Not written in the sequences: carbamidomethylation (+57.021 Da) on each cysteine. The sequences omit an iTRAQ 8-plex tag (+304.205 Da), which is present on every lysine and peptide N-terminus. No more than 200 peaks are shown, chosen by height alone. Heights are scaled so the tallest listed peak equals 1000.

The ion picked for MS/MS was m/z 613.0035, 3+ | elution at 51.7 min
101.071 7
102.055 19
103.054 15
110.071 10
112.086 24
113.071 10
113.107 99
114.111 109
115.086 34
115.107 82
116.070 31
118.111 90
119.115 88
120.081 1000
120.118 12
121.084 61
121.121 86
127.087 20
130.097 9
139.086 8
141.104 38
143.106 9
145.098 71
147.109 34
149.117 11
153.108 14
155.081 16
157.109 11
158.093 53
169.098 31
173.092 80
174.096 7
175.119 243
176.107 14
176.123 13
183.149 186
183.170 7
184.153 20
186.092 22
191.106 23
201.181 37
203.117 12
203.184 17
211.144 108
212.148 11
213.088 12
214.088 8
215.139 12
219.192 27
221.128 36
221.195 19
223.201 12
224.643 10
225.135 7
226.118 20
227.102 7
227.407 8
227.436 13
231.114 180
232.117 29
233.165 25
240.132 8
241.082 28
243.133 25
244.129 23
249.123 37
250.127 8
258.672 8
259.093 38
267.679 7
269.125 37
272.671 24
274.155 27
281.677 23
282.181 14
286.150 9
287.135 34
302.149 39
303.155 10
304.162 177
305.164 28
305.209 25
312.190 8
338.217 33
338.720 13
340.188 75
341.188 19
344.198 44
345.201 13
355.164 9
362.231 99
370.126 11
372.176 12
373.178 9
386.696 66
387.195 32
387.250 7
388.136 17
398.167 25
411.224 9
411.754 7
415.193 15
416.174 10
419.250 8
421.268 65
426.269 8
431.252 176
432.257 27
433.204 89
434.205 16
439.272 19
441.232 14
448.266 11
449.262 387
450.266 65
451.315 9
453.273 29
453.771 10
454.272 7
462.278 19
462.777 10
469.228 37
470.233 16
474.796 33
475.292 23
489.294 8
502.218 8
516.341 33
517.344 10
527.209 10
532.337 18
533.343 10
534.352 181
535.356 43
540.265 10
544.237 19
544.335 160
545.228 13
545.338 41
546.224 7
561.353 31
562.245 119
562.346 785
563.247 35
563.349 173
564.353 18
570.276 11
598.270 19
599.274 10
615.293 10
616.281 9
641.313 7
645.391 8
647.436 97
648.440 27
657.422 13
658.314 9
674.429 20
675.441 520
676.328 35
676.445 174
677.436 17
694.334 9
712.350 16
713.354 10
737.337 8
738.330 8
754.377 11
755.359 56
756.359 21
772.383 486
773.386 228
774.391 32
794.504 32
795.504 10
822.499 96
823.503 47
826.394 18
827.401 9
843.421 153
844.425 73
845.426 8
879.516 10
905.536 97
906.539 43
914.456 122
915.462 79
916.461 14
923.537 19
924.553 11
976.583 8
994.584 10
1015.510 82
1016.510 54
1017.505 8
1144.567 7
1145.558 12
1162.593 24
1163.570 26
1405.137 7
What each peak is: 102.06 Imm-E, 112.09 Imm-R-17, 113.11 reporter ion, 114.11 reporter ion, 115.11 reporter ion, 118.11 reporter ion, 119.12 reporter ion, 120.12 reporter ion, 121.12 reporter ion, 141.10 internal AP-28, 145.10 internal TA-28, 155.08 internal TA-18, 157.11 y1-18, 158.09 y1-17, 169.10 internal AP, 173.09 internal TA, 174.10 internal TA M+1, 175.12 y1, 176.12 y1 M+1, 183.15 internal PL-28, 184.15 internal PL-28 M+1, 211.14 internal PL, 212.15 internal PL M+1, 215.14 internal LE-28, 221.13 internal FT-28, 226.12 internal TAA-18, 231.11 internal FT-18, 232.12 internal FT-18 M+1, 240.13 internal AAP, 241.08 internal EE-18, 243.13 internal LE, 244.13 internal TAA, 249.12 internal FT, 250.13 internal FT M+1, 259.09 internal EE, 282.18 internal APL, 286.15 y2-18, 287.14 y2-17, 304.16 y2, 305.16 y2 M+1, 340.19 internal PLE, 341.19 internal PLE M+1, 362.23 b1, 370.13 internal EEE-18, 372.18 internal LEE, 386.70 y6^2, 387.20 y6^2 M+1, 388.14 internal EEE, 411.22 internal APLE, 415.19 y3-18, 416.17 y3-17, 421.27 a2, 431.25 b2-18, 432.26 b2-18 M+1, 433.20 y3, 434.21 y3 M+1, 449.26 b2, 450.27 b2 M+1, 469.23 internal PLEE, 470.23 internal PLEE M+1, 475.29 internal LLFT, 534.35 a3, 535.36 a3 M+1, 544.24 y4-18, 544.34 b3-18, 545.23 y4-17, 545.34 b3-18 M+1, 562.25 y4, 562.35 b3, 563.25 y4 M+1, 563.35 b3 M+1, 564.35 b3 M+2, 598.27 internal PLEEE, 599.27 internal PLEEE M+1, 647.44 a4, 648.44 a4 M+1, 657.42 b4-18, 658.31 y5-17, 675.44 b4, 676.45 b4 M+1, 754.38 y6-18, 755.36 y6-17, 756.36 y6-17 M+1, 772.38 y6, 773.39 y6 M+1, 774.39 y6 M+2, 794.50 a5, 795.50 a5 M+1, 822.50 b5, 823.50 b5 M+1, 826.39 y7-17, 827.40 y7-17 M+1, 843.42 y7, 844.43 y7 M+1, 845.43 y7 M+2, 905.54 b6-18, 906.54 b6-18 M+1, 914.46 y8, 915.46 y8 M+1, 916.46 y8 M+2, 923.54 b6, 976.58 b7-18, 994.58 b7, 1015.51 y9, 1016.51 y9 M+1, 1017.51 y9 M+2, 1144.57 y10-18, 1145.56 y10-17, 1162.59 y10
Best hit: GSLLFTAAPLEEER 99%
Elemental formula: C75[13C]7H133N20[15N]O26
Backbone bonds with an ion: 12 of 13
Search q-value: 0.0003

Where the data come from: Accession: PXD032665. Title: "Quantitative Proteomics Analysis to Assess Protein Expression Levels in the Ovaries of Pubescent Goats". Derived from Capra hircus. The sample: strain: Anhui white goat; material: ovary; itraq mix: prepubertal and pubertal ovaries. Digestion enzyme: trypsin. The instrument used was Q Exactive HF.